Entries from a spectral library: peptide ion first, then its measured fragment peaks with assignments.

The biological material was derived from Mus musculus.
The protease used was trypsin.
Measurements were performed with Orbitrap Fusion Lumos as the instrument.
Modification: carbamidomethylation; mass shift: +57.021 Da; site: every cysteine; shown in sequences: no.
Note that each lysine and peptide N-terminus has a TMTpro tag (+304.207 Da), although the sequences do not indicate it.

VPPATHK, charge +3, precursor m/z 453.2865
110.0711	444	Imm-H
136.0755	47	?
158.0921	39	?
175.1187	126	?
222.1567	38	?
230.1698	290	?
232.1763	47	?
248.1935	40	?
251.1711	51	?
266.1496	44	internal PPA
305.2141	469	tag ion
323.2246	227	?
349.1867	37	?
364.2510	45	?
367.1972	60	internal PPAT
376.2874	222	a1+
380.2584	43	?
388.2878	160	?
404.2822	999	b1+
418.2976	38	?
451.3193	532	y1+
461.3040	43	?
463.7137	67	?
508.3407	64	?
522.3562	112	?
588.3781	242	y2+
605.3921	55	?
689.4247	37	y3+
749.4235	48	?
751.4294	85	?
769.2919	37	?
771.3011	39	?
799.4479	50	?
857.5142	71	y5+
954.5677	49	y6+
1032.4680	66	?
1044.4675	36	?
1048.4858	76	?
1050.4814	49	?
1203.6005	44	?
Assignment confidence: very strong, 99%

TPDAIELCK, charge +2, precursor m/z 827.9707
110.0710	181	?
120.0805	160	?
136.0754	254	?
173.1492	137	?
175.1187	271	?
213.0867	140	?
230.1698	976	?
232.1763	206	?
284.1239	169	internal PDA
305.2139	755	tag ion
323.2243	189	?
362.2350	137	?
378.2664	171	a1+
388.2869	152	?
406.2614	597	b1+
420.2405	999	?
451.3191	632	y1+
508.3408	352	?
554.2191	144	?
555.3082	188	?
583.3035	424	?
611.3483	188	y2+
618.3409	297	b3+
671.4028	291	?
689.3770	212	b4+
702.3766	245	?
715.3715	143	?
724.4335	182	y3+
730.3708	363	?
802.4622	120	b5+
853.4747	191	y4+
859.4135	377	?
876.4398	175	?
928.5035	136	?
931.5029	217	b6+
987.4712	390	?
1250.6755	148	?
1495.7939	189	?
1498.7990	701	?
1502.7456	167	?
Assignment confidence: very strong, 99%

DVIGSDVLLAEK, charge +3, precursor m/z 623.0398
110.0710	79	?
120.0804	98	?
136.0753	103	?
175.1185	39	?
230.1697	241	?
232.1764	53	?
242.0766	90	internal GSD-H2O
260.0872	73	internal GSD
305.2139	187	tag ion
323.2245	61	?
388.2872	85	?
418.2978	114	?
420.2407	82	b1+
437.2343	38	?
451.3192	671	y1+
508.3407	606	?
519.3089	326	b2+
532.3416	45	?
562.3511	65	y2-H2O+
564.4031	43	?
565.3626	38	?
578.3472	54	?
580.3616	312	y2+
605.3571	85	?
606.3408	141	?
614.3794	40	b3-H2O+
621.4248	46	?
632.3925	463	b3+
651.3985	422	y3+
668.3923	39	?
689.4141	203	b4+
745.4512	66	?
764.4823	158	y4+
776.4455	55	b5+
832.4492	51	?
890.4696	51	?
891.4722	999	b6+
915.5562	65	?
990.5400	390	b7+
1103.6238	124	b8+
Assignment confidence: very strong, 99%

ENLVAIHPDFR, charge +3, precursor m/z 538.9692
110.0711	736	Imm-H
120.0806	247	Imm-F
136.0755	185	?
159.0914	91	?
175.1187	247	y1+
230.1699	163	?
305.2142	272	tag ion
322.1871	999	y2+
323.2248	153	?
370.7441	115	?
376.2513	213	?
418.2981	346	?
419.2568	122	?
427.7654	115	?
434.2562	162	b1+
442.2729	108	?
451.3196	438	?
475.3195	336	?
489.3352	467	?
495.2708	106	?
532.3412	192	?
534.2668	410	y4+
546.3581	199	?
548.2995	657	b2+
551.2813	95	?
602.4191	324	?
603.4223	343	?
614.3828	148	?
633.3884	190	a3+
661.3260	142	?
661.3833	665	b3+
671.3253	285	y5+
719.4073	141	?
720.4103	222	?
760.4514	248	b4+
784.4088	121	y6+
831.4879	388	b5+
855.4451	337	y7+
921.5345	166	?
954.5143	99	y8+
Assignment confidence: very strong, 99%

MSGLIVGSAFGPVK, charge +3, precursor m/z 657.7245
110.0710	71	?
120.0805	188	Imm-F
136.0753	82	?
155.0811	57	internal GP
169.1332	89	?
175.1185	40	?
226.1181	97	?
230.1697	111	?
305.2140	113	tag ion
388.2874	60	?
404.2823	42	?
418.2978	68	?
436.2542	61	b1+
451.3192	652	y1+
452.2821	33	?
548.3733	40	?
550.3874	169	y2+
564.4031	33	?
580.3075	198	b3+
645.4409	77	?
647.4401	467	y3+
665.3967	108	a4+
692.3898	37	?
693.3913	940	b4+
704.4613	315	y4+
744.3881	34	?
747.4190	83	?
778.4797	54	a5+
806.4749	999	b5+
851.5288	126	y5+
905.5433	201	b6+
943.4628	36	?
962.5640	85	b7+
1031.5851	59	b8-H2O+
1049.5955	55	b8+
1102.6219	36	b9-H2O+
1113.6202	36	?
1120.6327	33	b9+
1157.5981	138	?
1313.7222	74	?
Assignment confidence: very strong, 99%